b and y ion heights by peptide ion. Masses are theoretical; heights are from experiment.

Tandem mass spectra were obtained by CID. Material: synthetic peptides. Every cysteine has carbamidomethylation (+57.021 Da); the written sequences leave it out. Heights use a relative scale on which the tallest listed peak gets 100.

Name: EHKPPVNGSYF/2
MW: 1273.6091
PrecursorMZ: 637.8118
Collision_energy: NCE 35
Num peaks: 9
267.109 22 b_2
329.150 13 y_2
395.204 17 b_3
473.203 9 y_4
555.272 30 b_10(2+)
573.291 9 y_10(2+)
587.246 9 y_5
880.420 100 y_8
1008.515 35 y_9

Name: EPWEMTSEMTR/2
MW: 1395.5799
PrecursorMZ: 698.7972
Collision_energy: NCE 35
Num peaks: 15
276.167 14 y_2
407.207 28 y_3
536.250 23 y_4
542.225 8 b_4
585.750 57 y_9(2+)
623.282 68 y_5
634.276 6 y_10(2+)
673.265 3 b_5
724.329 100 y_6
774.313 1 b_6
855.370 80 y_7
861.345 2 b_7
984.412 27 y_8
990.387 1 b_8
1170.492 6 y_9

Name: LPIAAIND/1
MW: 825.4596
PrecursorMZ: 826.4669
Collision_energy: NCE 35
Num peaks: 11
248.088 2 y_2
324.228 10 b_3
361.172 3 y_3
395.265 14 b_4
432.209 2 y_4
466.302 91 b_5
503.246 10 y_5
579.386 100 b_6
616.330 4 y_6
693.429 38 b_7
713.383 9 y_7

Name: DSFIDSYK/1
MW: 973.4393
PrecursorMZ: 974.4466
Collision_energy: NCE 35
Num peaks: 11
310.176 6 y_2
350.135 11 b_3
397.208 45 y_3
463.219 15 b_4
512.235 42 y_4
578.246 7 b_5
625.319 20 y_5
665.278 14 b_6
772.388 17 y_6
828.341 11 b_7
859.420 100 y_7